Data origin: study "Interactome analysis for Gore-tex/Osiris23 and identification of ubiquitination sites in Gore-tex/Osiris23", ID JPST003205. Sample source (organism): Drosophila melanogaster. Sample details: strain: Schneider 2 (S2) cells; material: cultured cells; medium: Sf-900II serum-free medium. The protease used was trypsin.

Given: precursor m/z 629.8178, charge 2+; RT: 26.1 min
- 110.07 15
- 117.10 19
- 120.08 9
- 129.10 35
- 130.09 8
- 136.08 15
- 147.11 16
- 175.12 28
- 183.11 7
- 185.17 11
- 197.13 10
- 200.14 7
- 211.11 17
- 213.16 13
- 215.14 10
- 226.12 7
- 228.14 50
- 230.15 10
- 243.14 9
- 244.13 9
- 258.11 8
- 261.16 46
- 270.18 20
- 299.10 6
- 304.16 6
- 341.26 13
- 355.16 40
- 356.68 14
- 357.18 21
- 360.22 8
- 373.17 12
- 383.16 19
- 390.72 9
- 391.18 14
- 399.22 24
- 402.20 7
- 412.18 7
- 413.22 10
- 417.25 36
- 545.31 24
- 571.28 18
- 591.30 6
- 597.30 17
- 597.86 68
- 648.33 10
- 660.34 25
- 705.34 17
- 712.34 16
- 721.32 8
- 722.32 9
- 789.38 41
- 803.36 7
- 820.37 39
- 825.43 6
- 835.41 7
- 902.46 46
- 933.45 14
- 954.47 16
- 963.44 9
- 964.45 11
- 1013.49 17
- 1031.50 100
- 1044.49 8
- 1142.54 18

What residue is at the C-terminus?
That is arginine (R).

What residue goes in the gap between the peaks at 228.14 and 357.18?
The gap comes to 129.04. The residue that fits is glutamate (E), residue mass 129.04.

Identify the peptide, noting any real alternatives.
VQELEDQLER
Probability: 0.99
Other candidates: none

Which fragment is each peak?
y1 (175.12); a2 (200.14); b2-NH3 (211.11); b2 (228.14); y2 (304.16); b3 (357.18); y3 (417.25); y4 (545.31); y9-H2O²⁺ (571.28); y5 (660.34); y6 (789.38); y7 (902.46); y8-H2O (1013.49); y8 (1031.50); y9-NH3 (1142.54)

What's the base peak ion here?
Ion y8 is the peak at m/z 1031.50: the last 8 residues (ELEDQLER), charge 1+.

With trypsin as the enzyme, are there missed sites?
No missed sites.